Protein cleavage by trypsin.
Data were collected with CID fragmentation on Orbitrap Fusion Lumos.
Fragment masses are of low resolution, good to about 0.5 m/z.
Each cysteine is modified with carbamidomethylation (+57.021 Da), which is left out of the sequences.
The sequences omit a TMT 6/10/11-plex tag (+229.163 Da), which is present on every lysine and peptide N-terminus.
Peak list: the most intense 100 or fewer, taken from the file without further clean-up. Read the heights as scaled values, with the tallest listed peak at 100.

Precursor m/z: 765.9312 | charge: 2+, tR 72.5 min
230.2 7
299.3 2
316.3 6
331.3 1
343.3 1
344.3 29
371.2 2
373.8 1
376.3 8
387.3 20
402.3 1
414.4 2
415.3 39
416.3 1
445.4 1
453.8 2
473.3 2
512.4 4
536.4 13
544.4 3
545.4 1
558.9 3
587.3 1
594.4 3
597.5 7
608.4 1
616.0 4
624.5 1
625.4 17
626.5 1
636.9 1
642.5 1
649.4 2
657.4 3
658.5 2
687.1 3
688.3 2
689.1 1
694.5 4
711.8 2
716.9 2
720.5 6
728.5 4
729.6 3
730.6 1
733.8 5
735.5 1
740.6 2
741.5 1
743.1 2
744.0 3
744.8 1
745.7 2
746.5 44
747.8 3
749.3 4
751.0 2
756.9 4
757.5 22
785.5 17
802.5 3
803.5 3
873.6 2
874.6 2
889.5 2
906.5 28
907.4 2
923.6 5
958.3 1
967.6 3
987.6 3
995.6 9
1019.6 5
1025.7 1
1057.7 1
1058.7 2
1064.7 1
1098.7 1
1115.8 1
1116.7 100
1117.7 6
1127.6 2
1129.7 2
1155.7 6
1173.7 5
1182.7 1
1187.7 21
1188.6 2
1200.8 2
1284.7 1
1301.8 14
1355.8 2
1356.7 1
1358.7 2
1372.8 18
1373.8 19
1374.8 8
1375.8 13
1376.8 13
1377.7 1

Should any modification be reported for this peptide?
No, none to report.

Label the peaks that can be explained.
| m/z | ion |
|---|---|
| 376.3 | y1+ +K |
| 536.4 | y2+ +C |
| 649.4 | y3+ +L |
| 746.5 | y4+ +P |
| 906.5 | y5+ +C |
| 1019.6 | y6+ +I |
| 1116.7 | y7+ +P |
| 558.9 | y7++ |
| 1187.7 | y8+ +A |
| 594.4 | y8++ |
| 344.3 | b1+ +N |
| 415.3 | b2+ +A |
| 512.4 | b3+ +P |
| 625.4 | b4+ +I |
| 785.5 | b5+ +C |
| 995.6 | b7+ +PL |
| 1155.7 | b8+ +C |
| 728.5 | y4-H2O+ |
| 889.5 | y5-NH3+ |
| 316.3 | a1+ |
| 387.3 | a2+ |
| 597.5 | a4+ |
| 967.6 | a7+ |
| 416.3 | b2+ M+1 |
| 626.5 | b4+ M+1 |
| 907.4 | y5+ M+1 |
| 1117.7 | y7+ M+1 |
| 1188.6 | y8+ M+1 |

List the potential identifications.
* NAPICPLCK: 99%

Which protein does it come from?
Zinc finger C4H2 domain-containing protein (ZC4H2, Q9NQZ6), residues 199 to 207.

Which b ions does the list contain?
b1, b2, b3, b4, b5, b7 and b8.

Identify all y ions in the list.
y1, y2, y3, y4, y5, y6, y7 and y8.

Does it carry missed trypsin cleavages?
It has none.